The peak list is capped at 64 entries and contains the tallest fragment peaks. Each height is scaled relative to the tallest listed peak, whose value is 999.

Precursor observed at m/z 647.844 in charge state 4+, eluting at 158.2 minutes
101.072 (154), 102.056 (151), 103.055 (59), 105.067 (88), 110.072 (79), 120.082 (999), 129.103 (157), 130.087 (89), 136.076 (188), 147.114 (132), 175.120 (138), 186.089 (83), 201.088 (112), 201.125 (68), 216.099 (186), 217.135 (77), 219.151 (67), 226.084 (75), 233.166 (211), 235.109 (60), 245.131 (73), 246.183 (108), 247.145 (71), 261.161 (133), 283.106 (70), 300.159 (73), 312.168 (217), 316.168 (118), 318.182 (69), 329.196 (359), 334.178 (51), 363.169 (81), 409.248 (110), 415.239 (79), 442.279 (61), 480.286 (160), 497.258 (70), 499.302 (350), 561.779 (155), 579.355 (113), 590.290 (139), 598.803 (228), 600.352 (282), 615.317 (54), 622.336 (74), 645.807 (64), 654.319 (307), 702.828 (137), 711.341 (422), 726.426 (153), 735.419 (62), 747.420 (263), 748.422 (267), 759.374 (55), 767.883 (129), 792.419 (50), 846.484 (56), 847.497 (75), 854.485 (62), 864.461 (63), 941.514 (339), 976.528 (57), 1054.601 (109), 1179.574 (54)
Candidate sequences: {"KELNHLEEEGQNLLSQFVAYVK": 0.99}
Modifications: none | Molecular formula: C116H182N30O37 | Bonds covered: 17 of 21 | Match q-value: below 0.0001 | Protein match: Mitochondrial outer membrane protein OM14 C-terminal domain-containing protein (CAALFM_C101490WA, Q5A8Z9)
Peak labels:
| m/z | ion |
|---|---|
| 101.072 | imm(Q) |
| 102.056 | imm(E) |
| 110.072 | imm(H) |
| 120.082 | imm(F) |
| 129.103 | y1-H2O |
| 130.087 | y1-NH3 |
| 136.076 | imm(Y) |
| 147.114 | y1 |
| 186.089 | int. GQ |
| 201.125 | int. LS |
| 216.099 | int. SQ |
| 219.151 | int. FV-CO |
| 235.109 | int. AY |
| 246.183 | y2 |
| 247.145 | int. FV |
| 318.182 | int. FVA |
| 334.178 | int. VAY |
| 363.169 | int. SQF |
| 409.248 | y3 |
| 480.286 | y4 |
| 497.258 | b8++ |
| 561.779 | b9++ |
| 579.355 | y5 |
| 590.290 | b10++ |
| 622.336 | b5 |
| 645.807 | b11-NH3++ |
| 654.319 | b11++ |
| 702.828 | b12-NH3++ |
| 711.341 | b12++ |
| 726.426 | y6 |
| 735.419 | b6 |
| 759.374 | b13-NH3++ |
| 767.883 | b13++ |
| 854.485 | y7 |
| 864.461 | b7 |
| 941.514 | y8 |
| 1054.601 | y9 |
| 1179.574 | b10 |

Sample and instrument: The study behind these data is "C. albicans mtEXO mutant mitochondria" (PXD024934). This one is from Candida albicans. Sample details: material: isolated mitochondria; extract: FASP trypsin digest. The digestion used trypsin. How were the spectra acquired? On LTQ Orbitrap Elite, using HCD.